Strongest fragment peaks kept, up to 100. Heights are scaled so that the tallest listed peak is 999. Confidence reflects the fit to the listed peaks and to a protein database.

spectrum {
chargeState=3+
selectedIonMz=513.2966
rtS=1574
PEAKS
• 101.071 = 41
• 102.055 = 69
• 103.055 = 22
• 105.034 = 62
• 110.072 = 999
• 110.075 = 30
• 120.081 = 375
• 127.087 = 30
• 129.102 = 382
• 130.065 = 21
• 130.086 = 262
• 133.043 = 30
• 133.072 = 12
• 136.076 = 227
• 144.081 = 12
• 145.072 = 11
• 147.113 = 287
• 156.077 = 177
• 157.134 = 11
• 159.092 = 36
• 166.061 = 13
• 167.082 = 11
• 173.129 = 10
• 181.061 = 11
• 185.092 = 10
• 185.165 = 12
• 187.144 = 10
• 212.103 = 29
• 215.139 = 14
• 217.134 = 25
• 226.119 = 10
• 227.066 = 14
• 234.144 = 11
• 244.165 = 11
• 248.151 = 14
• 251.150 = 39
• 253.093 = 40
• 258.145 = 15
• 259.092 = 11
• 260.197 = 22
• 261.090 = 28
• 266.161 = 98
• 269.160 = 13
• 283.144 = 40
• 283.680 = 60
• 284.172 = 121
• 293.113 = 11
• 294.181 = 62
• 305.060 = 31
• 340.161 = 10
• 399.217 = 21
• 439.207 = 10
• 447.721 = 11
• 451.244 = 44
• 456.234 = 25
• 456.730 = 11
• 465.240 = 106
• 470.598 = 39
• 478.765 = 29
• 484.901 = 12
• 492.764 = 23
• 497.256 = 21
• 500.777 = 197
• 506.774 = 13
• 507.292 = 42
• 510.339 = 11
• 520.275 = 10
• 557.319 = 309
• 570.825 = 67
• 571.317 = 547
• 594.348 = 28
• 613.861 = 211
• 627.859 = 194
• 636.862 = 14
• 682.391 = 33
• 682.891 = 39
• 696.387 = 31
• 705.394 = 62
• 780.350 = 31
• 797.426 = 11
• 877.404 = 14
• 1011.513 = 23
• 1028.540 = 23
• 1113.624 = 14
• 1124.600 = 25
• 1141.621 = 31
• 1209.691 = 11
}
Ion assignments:
a2	101.071
Imm-H	110.072
y1-H2O	129.102
y1-NH3	130.086
Imm-C(cam)	133.043
y1	147.113
internal IH	251.150
internal GTV	258.145
y2-H2O	266.161
y2	284.172
b9-H2O++	456.234
b9-NH3++	456.730
b9++	465.240
precursor-H2O+++	507.292
y4	510.339
b11++	571.317
b6-NH3	594.348
b12++	627.859
b13++	696.387
b10-NH3	1011.513
b10	1028.540
a11	1113.624
b11-NH3	1124.600
b11	1141.621
Call: AGRRGLC(cam)GTVLIHK - 0.90
Modifications: carbamidomethylation on C7
Molecular formula: C65H116N24O17S
Monoisotopic mass: 1536.8671 Da
Bond coverage: 5 of 13
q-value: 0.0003
Observed mass: 1536.868 Da
Stretches of unproven order: A1-T9

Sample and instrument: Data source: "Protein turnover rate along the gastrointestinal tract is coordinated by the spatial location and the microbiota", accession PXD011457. Derived from Mus musculus. The sample: fraction: SAX fraction pH 3. Peptides were produced with trypsin as the protease. Which fragmentation method? HCD.